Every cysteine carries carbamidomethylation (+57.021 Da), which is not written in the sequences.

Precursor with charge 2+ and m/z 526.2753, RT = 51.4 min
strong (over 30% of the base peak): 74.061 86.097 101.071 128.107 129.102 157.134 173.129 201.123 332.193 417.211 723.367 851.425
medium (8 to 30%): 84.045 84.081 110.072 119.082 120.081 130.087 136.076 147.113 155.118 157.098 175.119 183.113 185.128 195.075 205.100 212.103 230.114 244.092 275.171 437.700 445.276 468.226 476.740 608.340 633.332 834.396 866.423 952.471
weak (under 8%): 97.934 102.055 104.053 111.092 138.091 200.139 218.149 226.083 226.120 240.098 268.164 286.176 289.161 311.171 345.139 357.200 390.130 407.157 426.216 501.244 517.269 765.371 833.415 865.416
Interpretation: VTQDYLGGAK [0.99]
Chemical formula: C46H74N12O16
Theoretical neutral mass: 1050.5346 Da
Error: +1.4 ppm
Cleavages seen: 9 of 9
From protein: Propionyl-CoA carboxylase beta chain, mitochondrial (NEMVEDRAFT_v1g188859, A7SED5)
Assignments:
- imm(T), 74.061
- imm(Q-17), 84.045
- imm(K-17), 84.081
- imm(L/I), 86.097
- imm(Q), 101.071
- y1-18, 129.102
- y1-17, 130.087
- imm(Y), 136.076
- y1, 147.113
- a2, 173.129
- b2-18, 183.113
- y2-18, 200.139
- b2, 201.123
- int(TQ-18), 212.103
- y2, 218.149
- int(TQ), 230.114
- int(QD), 244.092
- y3, 275.171
- b3-18, 311.171
- y4, 332.193
- int(TQD), 345.139
- int(QDY), 407.157
- y8-18^2, 417.211
- y8^2, 426.216
- y5, 445.276
- y9-17^2, 468.226
- y9^2, 476.740
- p-18^2, 517.269
- y6, 608.340
- y7, 723.367
- y8-18, 833.415
- b8, 834.396
- y8, 851.425
- y9, 952.471

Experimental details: Sampled organism(s): Nematostella vectensis. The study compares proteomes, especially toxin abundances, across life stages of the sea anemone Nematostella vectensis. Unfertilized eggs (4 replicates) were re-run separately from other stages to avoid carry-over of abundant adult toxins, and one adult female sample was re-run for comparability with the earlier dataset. Digestion of the proteins employed trypsin. MS/MS on Q Exactive, fragmentation by HCD.